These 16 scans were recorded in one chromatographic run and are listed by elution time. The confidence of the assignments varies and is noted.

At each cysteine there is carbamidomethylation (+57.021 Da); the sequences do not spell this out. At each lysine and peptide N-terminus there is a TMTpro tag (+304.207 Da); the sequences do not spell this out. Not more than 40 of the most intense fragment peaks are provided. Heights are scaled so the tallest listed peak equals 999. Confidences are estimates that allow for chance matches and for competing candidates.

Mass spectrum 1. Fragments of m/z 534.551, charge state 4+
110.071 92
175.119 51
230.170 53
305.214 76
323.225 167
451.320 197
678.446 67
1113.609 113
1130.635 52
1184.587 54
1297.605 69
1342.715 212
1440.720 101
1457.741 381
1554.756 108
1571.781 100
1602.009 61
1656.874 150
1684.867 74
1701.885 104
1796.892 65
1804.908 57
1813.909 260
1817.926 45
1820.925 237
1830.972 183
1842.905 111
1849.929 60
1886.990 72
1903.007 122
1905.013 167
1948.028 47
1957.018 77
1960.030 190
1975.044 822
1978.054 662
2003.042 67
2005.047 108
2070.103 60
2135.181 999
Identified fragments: y1 = 451.320, y3 = 678.446, b7 = 1130.635, b9 = 1342.715, b10 = 1457.741, b11 = 1571.781, b12 = 1684.867, y12-18 = 1656.874, b7-17 = 1113.609, b10-17 = 1440.720, b11-17 = 1554.756, p = 2135.181, cleaved tag = 305.214
Hits:
1. RAEQQGRPDDNLK: 90%
Modified residues: only the fixed ones | Cleavages seen: 5 of 12 | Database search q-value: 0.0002 | Order not fixed by the main ion series: R1-R7, P8-D9

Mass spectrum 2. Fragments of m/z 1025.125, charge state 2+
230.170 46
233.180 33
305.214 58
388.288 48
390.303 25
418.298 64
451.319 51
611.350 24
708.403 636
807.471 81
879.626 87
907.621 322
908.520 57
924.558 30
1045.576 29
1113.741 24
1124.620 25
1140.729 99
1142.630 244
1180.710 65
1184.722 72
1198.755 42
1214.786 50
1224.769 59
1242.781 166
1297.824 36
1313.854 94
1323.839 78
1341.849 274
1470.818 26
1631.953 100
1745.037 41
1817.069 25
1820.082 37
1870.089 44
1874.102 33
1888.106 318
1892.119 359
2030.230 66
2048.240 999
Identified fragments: y1 = 451.319, y2 = 611.350, y3 = 708.403, y4 = 807.471, y5 = 908.520, y6 = 1045.576, y7 = 1142.630, y9 = 1631.953, b1 = 418.298, b3 = 907.621, b6 = 1242.781, b7 = 1341.849, y7-18 = 1124.620, b6-18 = 1224.769, b7-18 = 1323.839, a1 = 390.303, a3 = 879.626, a6 = 1214.786, a7 = 1313.854, cleaved tag = 305.214
Hits:
1. IGKPHTVPCK: 99%
Modified residues: only the fixed ones | Cleavages seen: 8 of 9 | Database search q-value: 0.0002 | Order not fixed by the main ion series: G2-K3

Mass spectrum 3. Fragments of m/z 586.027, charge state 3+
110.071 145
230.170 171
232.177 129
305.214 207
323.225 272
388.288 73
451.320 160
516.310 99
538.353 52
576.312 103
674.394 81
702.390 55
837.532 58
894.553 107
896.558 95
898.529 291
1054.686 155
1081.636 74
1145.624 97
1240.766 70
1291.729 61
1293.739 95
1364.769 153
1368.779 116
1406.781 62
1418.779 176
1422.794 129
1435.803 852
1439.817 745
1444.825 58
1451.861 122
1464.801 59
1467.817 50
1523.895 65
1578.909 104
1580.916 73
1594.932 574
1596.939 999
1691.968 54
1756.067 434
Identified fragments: y1 = 451.320, y5 = 1054.686, y6 = 1240.766, b2 = 516.310, b3 = 702.390, a3 = 674.394, p = 1756.067, cleaved tag = 305.214
Hits:
1. PNWGGGKK: 90%
Modified residues: only the fixed ones | Cleavages seen: 3 of 7 | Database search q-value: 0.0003 | Order not fixed by the main ion series: P1-N2, G4-K7

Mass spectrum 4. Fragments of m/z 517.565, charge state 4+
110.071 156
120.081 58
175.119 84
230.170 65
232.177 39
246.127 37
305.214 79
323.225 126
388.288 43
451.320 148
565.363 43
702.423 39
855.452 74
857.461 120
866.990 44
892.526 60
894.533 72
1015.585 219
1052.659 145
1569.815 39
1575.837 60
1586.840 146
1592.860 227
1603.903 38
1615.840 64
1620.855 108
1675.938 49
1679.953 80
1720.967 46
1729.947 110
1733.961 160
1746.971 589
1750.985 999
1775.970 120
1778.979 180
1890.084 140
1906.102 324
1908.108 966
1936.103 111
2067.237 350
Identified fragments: y1 = 175.119, y6 = 1015.585, b4 = 1052.659, p = 2067.237, immonium F = 120.081, cleaved tag = 305.214
Hits:
1. SLKDFSSSKR: 60%
2. something else: 40%

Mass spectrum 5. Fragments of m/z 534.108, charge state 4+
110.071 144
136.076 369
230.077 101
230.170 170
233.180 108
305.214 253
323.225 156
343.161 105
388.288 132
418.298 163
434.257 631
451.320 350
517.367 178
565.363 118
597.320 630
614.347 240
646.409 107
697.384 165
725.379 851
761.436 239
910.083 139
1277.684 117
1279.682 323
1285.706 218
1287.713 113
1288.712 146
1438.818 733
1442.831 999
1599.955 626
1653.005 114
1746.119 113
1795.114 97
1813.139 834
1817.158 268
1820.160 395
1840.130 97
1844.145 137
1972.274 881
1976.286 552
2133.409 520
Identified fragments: y1 = 451.320, p = 2133.409, cleaved tag = 305.214
Hits:
1. KTIEGLKK: 60%
2. something else: 40%

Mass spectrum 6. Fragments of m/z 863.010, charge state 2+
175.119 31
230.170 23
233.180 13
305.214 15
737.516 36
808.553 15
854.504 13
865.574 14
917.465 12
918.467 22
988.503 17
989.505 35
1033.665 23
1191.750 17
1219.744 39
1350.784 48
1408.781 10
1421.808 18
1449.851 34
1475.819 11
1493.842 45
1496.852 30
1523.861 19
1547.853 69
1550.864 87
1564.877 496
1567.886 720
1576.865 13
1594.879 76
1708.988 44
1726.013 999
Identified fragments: y1 = 175.119, y8 = 917.465, y9 = 988.503, b1 = 737.516, b2 = 808.553, b3 = 865.574, b5 = 1033.665, b6 = 1219.744, b7 = 1350.784, b8 = 1449.851, a6 = 1191.750, cleaved tag = 305.214
Hits:
1. KAGPAWMVTR: 90%
Modified residues: only the fixed ones | Cleavages seen: 8 of 9 | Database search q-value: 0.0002 | Order not fixed by the main ion series: P4-A5

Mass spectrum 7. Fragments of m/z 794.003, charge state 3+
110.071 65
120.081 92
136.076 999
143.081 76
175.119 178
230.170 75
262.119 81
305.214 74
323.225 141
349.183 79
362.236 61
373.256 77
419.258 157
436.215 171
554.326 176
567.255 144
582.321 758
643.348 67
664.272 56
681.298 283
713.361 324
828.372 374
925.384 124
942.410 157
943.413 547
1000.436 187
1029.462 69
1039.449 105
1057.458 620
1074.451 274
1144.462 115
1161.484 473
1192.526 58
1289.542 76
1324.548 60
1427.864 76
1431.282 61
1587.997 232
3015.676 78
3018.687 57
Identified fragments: y1 = 175.119, y3 = 349.183, y4 = 436.215, y5 = 567.255, y6 = 681.298, y8 = 942.410, b1 = 362.236, b2 = 419.258, b3 = 582.321, b4 = 713.361, b6 = 943.413, b7 = 1000.436, b8 = 1057.458, y6-17 = 664.272, y8-17 = 925.384, b8-18 = 1039.449, b10-18 = 1289.542, a3 = 554.326, a8 = 1029.462, int NF = 262.119, immonium F = 120.081, immonium Y = 136.076, cleaved tag = 305.214
Hits:
1. GGYMDDGGYSMNFNMSSSR: 99%
Modified residues: only the fixed ones | Cleavages seen: 13 of 18 | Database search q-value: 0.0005 | Order not fixed by the main ion series: Y9-M11, N12-F13

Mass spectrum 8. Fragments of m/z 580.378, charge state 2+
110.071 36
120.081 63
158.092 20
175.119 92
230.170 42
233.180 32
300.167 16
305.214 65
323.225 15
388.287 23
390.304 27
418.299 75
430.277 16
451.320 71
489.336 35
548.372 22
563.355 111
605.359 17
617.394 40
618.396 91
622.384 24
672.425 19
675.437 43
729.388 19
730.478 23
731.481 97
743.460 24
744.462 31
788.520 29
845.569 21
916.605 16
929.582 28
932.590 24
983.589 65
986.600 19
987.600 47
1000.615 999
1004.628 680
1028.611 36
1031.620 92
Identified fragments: y1 = 175.119, y4 = 430.277, b1 = 418.299, b2 = 489.336, b3 = 617.394, b4 = 730.478, y1-17 = 158.092, y3-17 = 300.167, a1 = 390.304, cleaved tag = 305.214
Hits:
1. LAQILAAR: 90%
Modified residues: only the fixed ones | Cleavages seen: 5 of 7 | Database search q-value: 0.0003 | Order not fixed by the main ion series: L5-A7

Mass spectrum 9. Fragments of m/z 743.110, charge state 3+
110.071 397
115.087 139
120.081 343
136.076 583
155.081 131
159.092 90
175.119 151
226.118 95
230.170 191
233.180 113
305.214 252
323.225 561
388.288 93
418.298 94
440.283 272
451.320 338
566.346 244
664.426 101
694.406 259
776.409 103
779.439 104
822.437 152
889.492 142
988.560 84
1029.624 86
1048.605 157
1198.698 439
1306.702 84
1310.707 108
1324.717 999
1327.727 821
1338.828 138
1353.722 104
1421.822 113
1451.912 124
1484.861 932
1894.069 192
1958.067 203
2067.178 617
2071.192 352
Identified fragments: y1 = 175.119, y6 = 776.409, y7 = 889.492, y8 = 988.560, y10 = 1198.698, b3 = 1029.624, b6 = 1338.828, b7 = 1451.912, a1 = 440.283, immonium Y = 136.076, cleaved tag = 305.214
Hits:
1. YEKPLVIILNCTR: 90%
Modified residues: only the fixed ones | Cleavages seen: 5 of 12 | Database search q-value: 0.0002 | Order not fixed by the main ion series: Y1-K3, P4-L5, I8-T12

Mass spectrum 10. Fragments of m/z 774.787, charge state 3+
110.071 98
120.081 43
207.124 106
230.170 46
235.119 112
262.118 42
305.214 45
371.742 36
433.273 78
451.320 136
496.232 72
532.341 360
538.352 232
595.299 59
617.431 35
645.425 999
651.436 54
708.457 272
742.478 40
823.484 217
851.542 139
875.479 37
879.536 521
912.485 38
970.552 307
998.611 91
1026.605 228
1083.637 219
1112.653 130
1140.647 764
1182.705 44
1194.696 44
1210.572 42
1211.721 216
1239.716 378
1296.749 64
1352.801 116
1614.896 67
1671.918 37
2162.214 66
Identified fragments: y1 = 451.320, y2 = 538.352, y3 = 651.436, y4 = 708.457, y5 = 823.484, y6 = 970.552, y7 = 1083.637, y8 = 1182.705, y9 = 1296.749, b2 = 433.273, b3 = 532.341, b4 = 645.425, b5 = 742.478, b6 = 879.536, b7 = 1026.605, b8 = 1140.647, b9 = 1239.716, b10 = 1352.801, b12 = 1614.896, b13 = 1671.918, a4 = 617.431, a6 = 851.542, a7 = 998.611, a8 = 1112.653, a9 = 1211.721, int PH-28 = 207.124, int PH = 235.119, int FN = 262.118, int PHFN = 496.232, int PHFNV = 595.299, immonium H = 110.071, immonium F = 120.081, cleaved tag = 305.214
Hits:
1. GAVLPHFNVLFDGLSK: 99%
Modified residues: only the fixed ones | Cleavages seen: 14 of 15 | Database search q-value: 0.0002 | Order not fixed by the main ion series: G1-A2

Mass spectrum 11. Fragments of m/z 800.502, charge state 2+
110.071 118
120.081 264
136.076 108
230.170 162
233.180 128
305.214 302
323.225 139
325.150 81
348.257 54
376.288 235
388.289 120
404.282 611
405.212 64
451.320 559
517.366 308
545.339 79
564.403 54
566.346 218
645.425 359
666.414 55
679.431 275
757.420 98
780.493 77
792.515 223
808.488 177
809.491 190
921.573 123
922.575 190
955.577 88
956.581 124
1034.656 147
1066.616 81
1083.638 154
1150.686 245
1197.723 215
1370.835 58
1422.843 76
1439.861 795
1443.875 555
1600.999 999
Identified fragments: y1 = 451.320, y2 = 566.346, y3 = 679.431, y4 = 792.515, y5 = 955.577, y6 = 1083.638, b1 = 404.282, b2 = 517.366, b3 = 645.425, b4 = 808.488, b5 = 921.573, b6 = 1034.656, y6-17 = 1066.616, a1 = 376.288, a4 = 780.493, int IQY = 405.212, immonium Y = 136.076, cleaved tag = 305.214
Hits:
1. VIQYLLDK: 99%
Modified residues: only the fixed ones | Cleavages seen: 7 of 7 | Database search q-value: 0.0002 | Order not fixed by the main ion series: none

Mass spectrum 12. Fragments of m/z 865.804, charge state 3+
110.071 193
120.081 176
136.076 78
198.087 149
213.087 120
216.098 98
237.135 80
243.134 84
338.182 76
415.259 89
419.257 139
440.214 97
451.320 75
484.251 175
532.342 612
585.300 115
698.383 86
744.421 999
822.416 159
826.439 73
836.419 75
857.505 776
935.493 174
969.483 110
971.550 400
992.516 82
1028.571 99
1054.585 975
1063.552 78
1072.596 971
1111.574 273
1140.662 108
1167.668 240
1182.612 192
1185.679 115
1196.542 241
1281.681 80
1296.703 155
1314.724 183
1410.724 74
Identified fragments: y4 = 484.251, y5 = 585.300, y6 = 698.383, y7 = 826.439, y10 = 1111.574, y11 = 1182.612, y12 = 1281.681, y13 = 1410.724, b1 = 419.257, b2 = 532.342, b4 = 744.421, b5 = 857.505, b6 = 971.550, b7 = 1072.596, b8 = 1185.679, b9 = 1314.724, b7-18 = 1054.585, b8-18 = 1167.668, b9-18 = 1296.703, int NT-18 = 198.087, int PD = 213.087, int NT = 216.098, int HV = 237.135, int LE = 243.134, int THV = 338.182, int PDIN = 440.214, immonium H = 110.071
Hits:
1. NLPDINTLEVAGDIQLTHVQT: 99%
Modified residues: only the fixed ones | Cleavages seen: 14 of 20 | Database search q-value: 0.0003 | Order not fixed by the main ion series: P3-D4, G12-I14, H18-T21

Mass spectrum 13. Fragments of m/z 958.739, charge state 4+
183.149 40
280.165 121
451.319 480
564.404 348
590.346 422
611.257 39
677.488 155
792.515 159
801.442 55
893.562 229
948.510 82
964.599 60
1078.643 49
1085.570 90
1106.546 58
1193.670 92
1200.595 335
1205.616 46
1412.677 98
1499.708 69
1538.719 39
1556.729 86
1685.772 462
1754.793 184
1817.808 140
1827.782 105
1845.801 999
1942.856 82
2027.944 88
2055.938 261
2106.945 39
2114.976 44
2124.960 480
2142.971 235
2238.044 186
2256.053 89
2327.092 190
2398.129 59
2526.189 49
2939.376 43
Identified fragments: y1 = 451.319, y2 = 564.404, y3 = 677.488, y4 = 792.515, y5 = 893.562, y6 = 964.599, y7 = 1078.643, y8 = 1193.670, b3 = 590.346, b5 = 801.442, b6 = 948.510, b7 = 1085.570, b8 = 1200.595, b10 = 1412.677, b11 = 1499.708, b12 = 1556.729, b13 = 1685.772, b14 = 1845.801, b15 = 1942.856, b16 = 2055.938, b17 = 2142.971, b18 = 2256.053, b19 = 2327.092, b20 = 2398.129, b21 = 2526.189, b25 = 2939.376, b12-18 = 1538.719, b14-18 = 1827.782, b17-18 = 2124.960, b18-18 = 2238.044, a14 = 1817.808, a16 = 2027.944, a17 = 2114.976, int PNFHD = 611.257
Hits:
1. GLDPNFHDPDSGECPLSLAAQLDNATDLLK: 99%
Modified residues: only the fixed ones | Cleavages seen: 25 of 29 | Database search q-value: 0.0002 | Order not fixed by the main ion series: G1-D3, P4-N5, P9-D10

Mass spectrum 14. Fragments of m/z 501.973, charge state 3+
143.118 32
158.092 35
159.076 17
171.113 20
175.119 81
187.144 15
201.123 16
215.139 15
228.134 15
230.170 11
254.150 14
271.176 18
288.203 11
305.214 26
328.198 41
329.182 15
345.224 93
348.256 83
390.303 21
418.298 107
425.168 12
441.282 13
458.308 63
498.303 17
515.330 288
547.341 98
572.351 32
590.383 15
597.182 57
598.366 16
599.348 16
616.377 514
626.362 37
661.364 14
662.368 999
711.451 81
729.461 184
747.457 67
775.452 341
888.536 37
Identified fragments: y1 = 175.119, y2 = 288.203, y3 = 345.224, y4 = 458.308, y5 = 515.330, y6 = 616.377, y7 = 729.461, b1 = 418.298, b2 = 547.341, b3 = 662.368, b4 = 775.452, b5 = 888.536, y1-17 = 158.092, y2-17 = 271.176, y3-17 = 328.198, y4-17 = 441.282, y5-17 = 498.303, y6-18 = 598.366, y6-17 = 599.348, y7-18 = 711.451, a1 = 390.303, a4 = 747.457, int GL-28 = 143.118, int TG = 159.076, int GL = 171.113, int LT-28 = 187.144, int LT = 215.139, int GLG = 228.134, int TGLG = 329.182, cleaved tag = 305.214
Hits:
1. LEDILTGLGLR: 99%
Modified residues: only the fixed ones | Cleavages seen: 10 of 10 | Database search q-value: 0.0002 | Order not fixed by the main ion series: none

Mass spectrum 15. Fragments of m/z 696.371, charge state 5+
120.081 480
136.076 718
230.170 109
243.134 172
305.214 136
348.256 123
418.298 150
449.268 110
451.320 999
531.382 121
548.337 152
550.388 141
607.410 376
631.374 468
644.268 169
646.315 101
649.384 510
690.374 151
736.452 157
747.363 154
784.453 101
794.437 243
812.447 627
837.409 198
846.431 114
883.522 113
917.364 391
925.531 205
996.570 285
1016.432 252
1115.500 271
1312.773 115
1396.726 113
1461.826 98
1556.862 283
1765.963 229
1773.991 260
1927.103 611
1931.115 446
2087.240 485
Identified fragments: y1 = 451.320, y2 = 550.388, y3 = 607.410, y4 = 736.452, y5 = 883.522, b2 = 449.268, b3 = 548.337, b4 = 649.384, b5 = 812.447, b6 = 925.531, b7 = 996.570, b4-18 = 631.374, b5-18 = 794.437, a5 = 784.453, int LE = 243.134, int PPGNYD = 644.268, immonium F = 120.081, immonium Y = 136.076, cleaved tag = 305.214
Hits:
1. GSVTYIAPPGNYDASDVVLELEFEGVK: 90%
Modified residues: only the fixed ones | Cleavages seen: 11 of 26 | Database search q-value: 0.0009 | Order not fixed by the main ion series: G1-S2, P8-E22

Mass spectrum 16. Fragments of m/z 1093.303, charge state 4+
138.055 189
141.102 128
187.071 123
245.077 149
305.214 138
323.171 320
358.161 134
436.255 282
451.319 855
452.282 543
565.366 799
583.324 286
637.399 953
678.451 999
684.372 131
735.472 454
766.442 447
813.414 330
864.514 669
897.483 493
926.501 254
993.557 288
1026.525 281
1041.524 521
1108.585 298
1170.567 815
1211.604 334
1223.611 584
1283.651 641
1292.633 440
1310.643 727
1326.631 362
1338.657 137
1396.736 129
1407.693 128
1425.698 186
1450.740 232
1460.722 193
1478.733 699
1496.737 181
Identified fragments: y1 = 451.319, y2 = 637.399, y3 = 766.442, y4 = 897.483, y5 = 1026.525, y7 = 1211.604, y8 = 1326.631, y9 = 1425.698, y10 = 1496.737, b1 = 452.282, b2 = 565.366, b3 = 678.451, b4 = 735.472, b5 = 864.514, b6 = 993.557, b7 = 1108.585, b8 = 1223.611, b9 = 1310.643, b10 = 1407.693, b11 = 1478.733, b9-18 = 1292.633, b11-18 = 1460.722, a11 = 1450.740, int GE = 187.071, int ED = 245.077, int PPQ = 323.171, int ELD = 358.161, int PPQL = 436.255, int PPQLF = 583.324, int PPQLFT = 684.372, cleaved tag = 305.214
Hits:
1. FILGEEDDSPAPPQLFTELDELLAVDGQEMEWK: 99%
Modified residues: only the fixed ones | Cleavages seen: 20 of 32 | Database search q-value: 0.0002 | Order not fixed by the main ion series: P12-L23, G27-Q28

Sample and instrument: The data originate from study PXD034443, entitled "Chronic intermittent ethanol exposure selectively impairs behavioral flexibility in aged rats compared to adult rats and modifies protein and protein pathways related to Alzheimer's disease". The sample material stems from Rattus norvegicus. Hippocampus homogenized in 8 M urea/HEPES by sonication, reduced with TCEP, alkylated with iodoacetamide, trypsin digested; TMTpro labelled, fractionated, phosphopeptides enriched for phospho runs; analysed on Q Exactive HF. Recorded for this sample: material: hippocampus; time: aged (70 weeks old at start); tmt mix: ethanol gavage and water gavage rats; fraction: 21. The peptides result from digestion with trypsin. Note that the instrument was Q Exactive HF.